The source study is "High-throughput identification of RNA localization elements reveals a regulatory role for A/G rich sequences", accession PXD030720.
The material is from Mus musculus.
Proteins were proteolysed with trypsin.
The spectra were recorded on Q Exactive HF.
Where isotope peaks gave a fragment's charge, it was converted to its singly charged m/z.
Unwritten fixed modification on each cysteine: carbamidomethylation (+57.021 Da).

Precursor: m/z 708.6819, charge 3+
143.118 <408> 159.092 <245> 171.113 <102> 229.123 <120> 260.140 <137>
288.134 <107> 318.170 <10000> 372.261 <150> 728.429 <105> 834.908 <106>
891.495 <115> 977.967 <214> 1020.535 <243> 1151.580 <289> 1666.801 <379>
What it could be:
#1 GITWGEDTLMEYLENPKK (90%)
Elemental formula: C95H146N22O31S; Calculated mass: 2123.0245 Da; Precursor error: -0.3 ppm; Taxon: Mus musculus; Observed mass: 2123.024 Da
Interpreted peaks: a2 at 143.118, immonium W at 159.092, b2 at 171.113, y3 at 372.261, y6 at 728.429, y7 at 891.495, y8 at 1020.535, y9 at 1151.580, y14 at 1666.801